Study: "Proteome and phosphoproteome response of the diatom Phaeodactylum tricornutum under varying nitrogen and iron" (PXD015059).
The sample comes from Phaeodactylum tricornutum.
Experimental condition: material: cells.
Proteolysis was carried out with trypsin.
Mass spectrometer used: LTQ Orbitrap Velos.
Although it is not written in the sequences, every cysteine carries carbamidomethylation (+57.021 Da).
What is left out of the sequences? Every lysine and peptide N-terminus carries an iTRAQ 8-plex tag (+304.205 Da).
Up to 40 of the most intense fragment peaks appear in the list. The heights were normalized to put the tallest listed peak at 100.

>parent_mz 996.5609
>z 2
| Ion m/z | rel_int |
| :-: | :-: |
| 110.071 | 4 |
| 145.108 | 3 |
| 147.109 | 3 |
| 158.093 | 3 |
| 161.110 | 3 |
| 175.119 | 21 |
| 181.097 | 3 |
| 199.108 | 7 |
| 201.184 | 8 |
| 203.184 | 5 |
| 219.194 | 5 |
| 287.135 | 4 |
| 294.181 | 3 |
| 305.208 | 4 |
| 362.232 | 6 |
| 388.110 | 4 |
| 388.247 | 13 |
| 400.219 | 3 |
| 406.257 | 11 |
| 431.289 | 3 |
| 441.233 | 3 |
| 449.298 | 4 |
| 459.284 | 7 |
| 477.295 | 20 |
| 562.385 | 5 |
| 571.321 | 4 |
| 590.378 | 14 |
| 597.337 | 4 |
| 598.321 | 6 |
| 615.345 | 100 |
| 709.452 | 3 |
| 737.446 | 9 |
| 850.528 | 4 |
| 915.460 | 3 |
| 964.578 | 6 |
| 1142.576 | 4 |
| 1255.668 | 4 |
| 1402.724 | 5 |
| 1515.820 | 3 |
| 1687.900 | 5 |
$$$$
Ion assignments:
| m/z | ion |
|---|---|
| 175.119 | y(1) +R |
| 615.345 | y(5) |
| 915.460 | y(8) +AND |
| 1142.576 | y(10) +NL |
| 1255.668 | y(11) +L |
| 1402.724 | y(12) +F |
| 1515.820 | y(13) +L |
| 406.257 | b(1) +T |
| 477.295 | b(2) +A |
| 590.378 | b(3) +L |
| 737.446 | b(4) +F |
| 850.528 | b(5) +L |
| 964.578 | b(6) +N |
| 158.093 | y(1)-NH3 |
| 287.135 | y(2)-NH3 |
| 400.219 | y(3)-NH3 |
| 597.337 | y(5)-H2O |
| 598.321 | y(5)-NH3 |
| 459.284 | b(2)-H2O |
| 449.298 | a(2) |
| 562.385 | a(3) |
| 709.452 | a(4) |
| 181.097 | int(PT-H2O) |
| 199.108 | int(PT) |
| 441.233 | int(PTIE) |
Possible peptides:
1. TALFLNLANDPTIER [confident, 99%]
Molecular formula: C82[13C]7H146N23[15N]O27 | Precursor error: +3.9 ppm | Matched intensity: 78% | Backbone bonds with an ion: 9 of 14 | Protein's organism: Phaeodactylum tricornutum | Measured neutral mass: 1991.107 Da